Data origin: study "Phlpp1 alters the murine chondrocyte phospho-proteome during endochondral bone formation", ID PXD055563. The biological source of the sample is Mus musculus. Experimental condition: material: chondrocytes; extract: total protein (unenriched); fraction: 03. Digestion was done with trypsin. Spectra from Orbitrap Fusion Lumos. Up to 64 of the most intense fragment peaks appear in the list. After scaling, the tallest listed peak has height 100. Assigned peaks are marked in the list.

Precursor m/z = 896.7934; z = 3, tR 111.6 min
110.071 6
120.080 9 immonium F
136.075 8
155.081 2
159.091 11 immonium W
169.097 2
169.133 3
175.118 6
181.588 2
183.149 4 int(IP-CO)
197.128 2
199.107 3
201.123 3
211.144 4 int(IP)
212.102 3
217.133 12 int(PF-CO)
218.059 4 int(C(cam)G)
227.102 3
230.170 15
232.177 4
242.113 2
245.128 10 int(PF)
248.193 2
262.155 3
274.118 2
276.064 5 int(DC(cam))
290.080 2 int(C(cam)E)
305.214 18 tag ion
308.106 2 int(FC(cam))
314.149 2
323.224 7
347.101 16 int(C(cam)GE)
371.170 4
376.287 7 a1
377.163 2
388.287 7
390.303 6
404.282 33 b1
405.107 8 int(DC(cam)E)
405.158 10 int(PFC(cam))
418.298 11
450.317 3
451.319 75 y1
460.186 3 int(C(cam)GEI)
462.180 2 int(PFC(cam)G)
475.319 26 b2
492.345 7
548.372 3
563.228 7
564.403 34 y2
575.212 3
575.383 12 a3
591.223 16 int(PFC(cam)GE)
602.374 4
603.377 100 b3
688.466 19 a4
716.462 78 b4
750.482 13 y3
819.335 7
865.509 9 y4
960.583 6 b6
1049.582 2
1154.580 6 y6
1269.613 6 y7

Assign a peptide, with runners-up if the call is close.
(tmtpro)-VAQIPFC(cam)GEIDC(cam)EDWIK(tmtpro) (confident)